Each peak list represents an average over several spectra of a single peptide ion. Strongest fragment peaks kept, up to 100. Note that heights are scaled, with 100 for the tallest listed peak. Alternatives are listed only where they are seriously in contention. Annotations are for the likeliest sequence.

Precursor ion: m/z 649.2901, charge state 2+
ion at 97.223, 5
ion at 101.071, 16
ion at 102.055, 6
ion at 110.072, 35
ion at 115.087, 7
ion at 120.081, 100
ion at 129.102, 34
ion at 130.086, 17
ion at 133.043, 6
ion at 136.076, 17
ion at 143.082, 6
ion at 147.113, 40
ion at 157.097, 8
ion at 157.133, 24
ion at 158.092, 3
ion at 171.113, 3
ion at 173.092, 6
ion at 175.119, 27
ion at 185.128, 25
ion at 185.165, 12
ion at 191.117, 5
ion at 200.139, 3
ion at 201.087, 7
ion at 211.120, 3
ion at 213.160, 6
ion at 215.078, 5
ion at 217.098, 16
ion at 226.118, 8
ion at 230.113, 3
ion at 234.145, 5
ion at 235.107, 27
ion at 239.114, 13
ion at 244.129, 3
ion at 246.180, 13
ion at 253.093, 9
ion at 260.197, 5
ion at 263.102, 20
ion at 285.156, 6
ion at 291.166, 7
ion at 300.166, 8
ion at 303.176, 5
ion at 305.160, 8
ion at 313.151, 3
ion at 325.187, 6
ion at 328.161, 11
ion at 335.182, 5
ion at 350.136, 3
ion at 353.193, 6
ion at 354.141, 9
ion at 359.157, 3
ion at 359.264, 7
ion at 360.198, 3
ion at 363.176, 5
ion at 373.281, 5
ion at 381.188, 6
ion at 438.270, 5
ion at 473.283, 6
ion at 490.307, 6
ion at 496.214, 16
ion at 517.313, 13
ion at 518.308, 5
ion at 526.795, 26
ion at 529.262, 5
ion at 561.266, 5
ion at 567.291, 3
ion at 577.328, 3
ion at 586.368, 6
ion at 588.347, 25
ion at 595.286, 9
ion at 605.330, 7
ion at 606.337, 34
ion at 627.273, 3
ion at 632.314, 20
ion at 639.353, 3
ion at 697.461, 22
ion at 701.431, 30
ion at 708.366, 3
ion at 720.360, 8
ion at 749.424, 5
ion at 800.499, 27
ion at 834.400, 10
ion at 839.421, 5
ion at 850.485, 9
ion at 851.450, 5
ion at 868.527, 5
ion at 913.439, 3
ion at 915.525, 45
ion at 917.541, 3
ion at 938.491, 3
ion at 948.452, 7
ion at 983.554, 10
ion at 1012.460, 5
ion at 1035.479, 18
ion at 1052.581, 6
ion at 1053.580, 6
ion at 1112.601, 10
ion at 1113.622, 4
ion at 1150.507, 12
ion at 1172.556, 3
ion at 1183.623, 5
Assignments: 147.11 is y1 +K, 246.18 is y2 +V, 359.26 is y3 +L, 490.31 is y4 +M, 605.33 is y5 +D, 303.18 is y5 2+, 720.36 is y6 +D, 834.40 is y7 +N, 948.45 is y8 +N, 1035.48 is y9 +S, 1150.51 is y10 +D, 263.10 is b2 +FD, 350.14 is b3 +S, 129.10 is y1-H2O, 130.09 is y1-NH3, 473.28 is y4-NH3, 235.11 is a2, 120.08 is immonium F
Peptide call: FDSNNDDMLVK (99%)
Mods: none | Calculated monoisotopic mass: 1296.5656 Da | Explained intensity: 30% | Protein: Putative glycosyltransferase WbbK (wbbK, P37751) | Location: 321-331

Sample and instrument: Biological source: Escherichia coli. How were the ions fragmented? By HCD.